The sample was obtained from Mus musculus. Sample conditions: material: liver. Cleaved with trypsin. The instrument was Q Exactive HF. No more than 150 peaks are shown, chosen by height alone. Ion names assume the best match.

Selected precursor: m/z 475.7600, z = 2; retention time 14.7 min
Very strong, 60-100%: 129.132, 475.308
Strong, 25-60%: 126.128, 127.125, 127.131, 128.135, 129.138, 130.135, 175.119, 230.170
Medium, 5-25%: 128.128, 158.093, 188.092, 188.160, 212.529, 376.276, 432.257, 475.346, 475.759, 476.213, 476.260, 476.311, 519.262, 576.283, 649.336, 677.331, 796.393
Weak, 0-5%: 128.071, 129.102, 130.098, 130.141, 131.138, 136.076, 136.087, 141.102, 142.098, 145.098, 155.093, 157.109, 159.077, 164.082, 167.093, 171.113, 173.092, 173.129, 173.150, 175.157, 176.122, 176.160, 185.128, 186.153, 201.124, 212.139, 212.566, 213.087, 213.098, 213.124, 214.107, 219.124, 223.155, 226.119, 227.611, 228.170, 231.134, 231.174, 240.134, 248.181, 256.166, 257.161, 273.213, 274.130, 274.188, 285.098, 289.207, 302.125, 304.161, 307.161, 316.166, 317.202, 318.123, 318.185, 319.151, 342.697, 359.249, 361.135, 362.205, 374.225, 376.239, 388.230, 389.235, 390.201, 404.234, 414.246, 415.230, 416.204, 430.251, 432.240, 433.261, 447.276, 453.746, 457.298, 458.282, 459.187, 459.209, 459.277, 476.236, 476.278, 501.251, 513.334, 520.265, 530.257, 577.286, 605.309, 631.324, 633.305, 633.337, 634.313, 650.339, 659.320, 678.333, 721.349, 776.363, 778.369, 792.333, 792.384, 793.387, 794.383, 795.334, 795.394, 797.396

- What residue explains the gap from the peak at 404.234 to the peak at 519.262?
  Difference 115.028, in line with aspartate (D) (residue mass 115.027).

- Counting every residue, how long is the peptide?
  7 residues in total.

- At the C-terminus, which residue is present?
  Arginine (R)

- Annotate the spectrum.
  175.119 y1 +R, 274.188 y2 +V, 432.257 y4 +GT, 317.202 b1 +(tmt)-S, 404.234 b2 +S, 519.262 b3 +D, 576.283 b4 +G, 677.331 b5 +T, 157.109 y1-H2O, 158.093 y1-NH3, 257.161 y2-NH3, 414.246 y4-H2O, 415.230 y4-NH3, 530.257 y5-NH3, 501.251 b3-H2O, 659.320 b5-H2O, 289.207 a1, 376.239 a2, 649.336 a5, 475.759 p++, 159.077 GT internal, 173.129 TV-CO internal, 201.124 TV internal, 361.135 SDGT internal, 230.170 intact tag, 126.128 tag reporter, 127.125 tag reporter, 127.131 tag reporter, 128.128 tag reporter, 128.135 tag reporter, 129.132 tag reporter, 129.138 tag reporter, 130.135 tag reporter, 130.141 tag reporter, 131.138 tag reporter, 176.122 y1 isotope, 231.174 intact tag isotope, 433.261 y4 isotope, 476.260 p++ isotope, 520.265 b3 isotope, 577.286 b4 isotope, 650.339 a5 isotope, 678.333 b5 isotope

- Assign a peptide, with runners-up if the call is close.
  1. (tmt)-SSDGTVR: almost certain, 98%

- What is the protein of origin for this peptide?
  Magnesium-dependent phosphatase 1 (Mdp1, Q9D967), residues 32 to 38.